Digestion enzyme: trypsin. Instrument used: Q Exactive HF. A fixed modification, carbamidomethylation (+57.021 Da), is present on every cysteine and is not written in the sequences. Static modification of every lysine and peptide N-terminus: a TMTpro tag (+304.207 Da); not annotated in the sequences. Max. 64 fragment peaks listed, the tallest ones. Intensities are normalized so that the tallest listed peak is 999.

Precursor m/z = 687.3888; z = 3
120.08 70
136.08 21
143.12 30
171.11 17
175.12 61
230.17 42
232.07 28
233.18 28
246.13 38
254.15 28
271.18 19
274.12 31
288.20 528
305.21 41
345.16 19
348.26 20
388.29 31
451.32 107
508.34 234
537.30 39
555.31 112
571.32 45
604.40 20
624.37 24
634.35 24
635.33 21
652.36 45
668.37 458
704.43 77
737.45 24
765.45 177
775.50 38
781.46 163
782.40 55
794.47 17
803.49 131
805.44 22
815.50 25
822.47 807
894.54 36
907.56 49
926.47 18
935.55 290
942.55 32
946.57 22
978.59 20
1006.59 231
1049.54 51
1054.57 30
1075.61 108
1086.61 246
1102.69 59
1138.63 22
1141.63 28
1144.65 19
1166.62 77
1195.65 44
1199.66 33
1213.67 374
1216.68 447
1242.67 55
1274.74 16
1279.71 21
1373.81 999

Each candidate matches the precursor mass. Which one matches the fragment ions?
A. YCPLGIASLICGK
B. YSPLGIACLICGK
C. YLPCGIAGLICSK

The answer is B. b and y ions matched to peaks: 7 for A, 14 for B and 1 for C.

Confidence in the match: secure
Ion assignments: 822.47 b5; 668.37 y3; 935.55 b6; 508.34 y2; 1006.59 b7; 765.45 b4; 781.46 y4; 555.31 b2; 451.32 y1; 1166.62 b8; 907.56 a6; 652.36 b3; 305.21 tag ion; 537.30 b2-H2O; 246.13 internal CL-CO; 894.54 y5; 274.12 internal CL; 143.12 internal LG-CO; 1054.57 y6; 232.07 internal AC; 634.35 b3-H2O; 737.45 a4; 624.37 a3; 1138.63 a8; 1279.71 b9; 136.08 imm Y; 978.59 a7; 345.16 internal IAC; 794.47 a5; 171.11 internal LG